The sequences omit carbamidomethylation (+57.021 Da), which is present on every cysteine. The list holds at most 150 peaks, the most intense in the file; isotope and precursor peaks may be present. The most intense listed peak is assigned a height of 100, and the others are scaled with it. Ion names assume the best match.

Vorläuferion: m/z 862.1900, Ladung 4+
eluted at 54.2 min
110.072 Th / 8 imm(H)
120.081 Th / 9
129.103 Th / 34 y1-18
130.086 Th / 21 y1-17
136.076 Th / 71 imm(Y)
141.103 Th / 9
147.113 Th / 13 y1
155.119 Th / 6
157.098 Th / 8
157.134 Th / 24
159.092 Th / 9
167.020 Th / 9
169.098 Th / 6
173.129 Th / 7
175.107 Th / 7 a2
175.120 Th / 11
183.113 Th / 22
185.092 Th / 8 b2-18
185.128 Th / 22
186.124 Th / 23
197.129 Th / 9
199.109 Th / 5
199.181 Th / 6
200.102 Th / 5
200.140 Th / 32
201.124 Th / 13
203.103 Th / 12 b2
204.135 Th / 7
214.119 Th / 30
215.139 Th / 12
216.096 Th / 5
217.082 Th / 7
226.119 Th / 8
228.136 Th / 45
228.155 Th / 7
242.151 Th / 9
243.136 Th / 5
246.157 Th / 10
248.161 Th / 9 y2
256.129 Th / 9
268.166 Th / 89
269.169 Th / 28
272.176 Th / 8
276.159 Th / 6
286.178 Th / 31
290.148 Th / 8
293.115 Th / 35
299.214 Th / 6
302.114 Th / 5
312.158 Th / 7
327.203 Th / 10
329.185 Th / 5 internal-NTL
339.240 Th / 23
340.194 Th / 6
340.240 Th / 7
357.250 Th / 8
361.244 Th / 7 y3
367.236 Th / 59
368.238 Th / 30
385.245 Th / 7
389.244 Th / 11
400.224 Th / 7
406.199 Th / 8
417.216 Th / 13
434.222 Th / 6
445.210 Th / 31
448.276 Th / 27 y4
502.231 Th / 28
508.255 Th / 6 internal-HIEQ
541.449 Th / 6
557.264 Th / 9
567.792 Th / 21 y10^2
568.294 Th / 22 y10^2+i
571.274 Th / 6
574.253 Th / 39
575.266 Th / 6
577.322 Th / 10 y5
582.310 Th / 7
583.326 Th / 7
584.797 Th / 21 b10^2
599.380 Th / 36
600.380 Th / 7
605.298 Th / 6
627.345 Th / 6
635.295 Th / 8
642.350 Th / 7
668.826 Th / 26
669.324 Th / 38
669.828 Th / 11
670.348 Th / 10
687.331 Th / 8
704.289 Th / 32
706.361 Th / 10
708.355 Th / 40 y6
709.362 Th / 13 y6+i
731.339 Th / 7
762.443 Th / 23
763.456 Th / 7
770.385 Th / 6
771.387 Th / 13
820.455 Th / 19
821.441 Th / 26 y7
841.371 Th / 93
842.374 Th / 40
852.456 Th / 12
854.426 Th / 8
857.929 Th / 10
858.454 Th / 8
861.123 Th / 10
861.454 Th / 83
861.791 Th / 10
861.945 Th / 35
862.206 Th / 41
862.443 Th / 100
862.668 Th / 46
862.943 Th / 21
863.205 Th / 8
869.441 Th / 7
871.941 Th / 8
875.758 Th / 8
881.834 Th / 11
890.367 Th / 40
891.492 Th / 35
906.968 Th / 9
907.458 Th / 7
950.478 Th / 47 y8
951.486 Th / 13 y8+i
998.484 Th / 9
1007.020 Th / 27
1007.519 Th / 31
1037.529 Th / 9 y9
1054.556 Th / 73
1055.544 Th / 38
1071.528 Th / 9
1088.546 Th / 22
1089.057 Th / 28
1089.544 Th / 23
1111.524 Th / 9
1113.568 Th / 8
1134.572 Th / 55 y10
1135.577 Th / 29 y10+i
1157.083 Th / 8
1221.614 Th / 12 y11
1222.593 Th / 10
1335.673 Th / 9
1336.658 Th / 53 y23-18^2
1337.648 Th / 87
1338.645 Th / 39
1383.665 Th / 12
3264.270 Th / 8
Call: TTSNTLHYIHIEQLDKISESPSEIMESLTK picked at isotope +1 [0.90]
Mods: none
Calculated monoisotopic mass: 3443.7130 Da
Share of listed intensity explained: 20%
Source protein: E3 ubiquitin-protein ligase HUWE1 (HUWE1, Q7Z6Z7)
Species: Homo sapiens
Precursor neutral mass: 3444.731 Da (M+1 peak)

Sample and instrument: Biological source: Homo sapiens. Cleaved with trypsin. For these spectra the fragmentation method was HCD.